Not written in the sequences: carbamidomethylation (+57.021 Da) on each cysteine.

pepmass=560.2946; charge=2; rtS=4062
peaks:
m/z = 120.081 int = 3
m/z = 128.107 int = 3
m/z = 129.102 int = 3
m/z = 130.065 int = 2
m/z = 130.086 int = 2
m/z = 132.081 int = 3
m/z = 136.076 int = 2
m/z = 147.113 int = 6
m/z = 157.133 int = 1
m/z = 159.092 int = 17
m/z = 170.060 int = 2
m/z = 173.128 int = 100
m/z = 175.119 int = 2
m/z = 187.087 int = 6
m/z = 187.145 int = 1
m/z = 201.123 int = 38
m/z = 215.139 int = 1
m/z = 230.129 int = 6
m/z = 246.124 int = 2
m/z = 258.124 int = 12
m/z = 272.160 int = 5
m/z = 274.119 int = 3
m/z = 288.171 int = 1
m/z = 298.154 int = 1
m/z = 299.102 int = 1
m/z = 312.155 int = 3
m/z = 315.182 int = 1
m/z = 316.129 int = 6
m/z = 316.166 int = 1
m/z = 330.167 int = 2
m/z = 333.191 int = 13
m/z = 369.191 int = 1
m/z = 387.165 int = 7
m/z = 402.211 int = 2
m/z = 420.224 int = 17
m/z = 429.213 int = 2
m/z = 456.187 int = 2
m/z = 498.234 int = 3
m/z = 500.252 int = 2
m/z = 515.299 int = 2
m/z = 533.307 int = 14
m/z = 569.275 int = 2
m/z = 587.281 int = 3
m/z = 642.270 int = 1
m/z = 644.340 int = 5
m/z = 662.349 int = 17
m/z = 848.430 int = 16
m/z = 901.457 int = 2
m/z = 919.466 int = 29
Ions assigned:
| m/z | ion |
|---|---|
| 147.113 | y(1) |
| 333.191 | y(2) |
| 420.224 | y(3) |
| 533.307 | y(4) |
| 662.349 | y(5) |
| 848.430 | y(6) |
| 919.466 | y(7) |
| 201.123 | b(2) |
| 272.160 | b(3) |
| 587.281 | b(5) |
| 129.102 | y(1)-H2O |
| 130.086 | y(1)-NH3 |
| 315.182 | y(2)-H2O |
| 316.166 | y(2)-NH3 |
| 402.211 | y(3)-H2O |
| 515.299 | y(4)-H2O |
| 644.340 | y(5)-H2O |
| 901.457 | y(7)-H2O |
| 569.275 | b(5)-H2O |
| 173.128 | a(2) |
| 230.129 | AW-CO internal |
| 246.124 | SW-CO internal |
| 258.124 | AW internal |
| 274.119 | SW internal |
| 312.155 | ELS-H2O internal |
| 316.129 | WE internal |
| 330.167 | ELS internal |
| 387.165 | AWE internal |
| 429.213 | WEL internal |
| 500.252 | LAWE internal |
| 159.092 | immonium W |
Putative peptide: SLAWELSWK
Confidence: confident, 99%
Other possibilities: none
PTMs: none | Error: -1.2 ppm | Intensity explained: 90% | Cleavages seen: 7 of 8 | Observed mass: 1118.575 Da | Order taken from the database: S1-L2

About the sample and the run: The sample was prepared from Mycobacterium tuberculosis TBR27. Conditions of this sample: material: inner membrane domain fraction; medium: Middlebrook 7H9 with OADC. The enzyme used for digestion was trypsin. Which instrument? Q Exactive.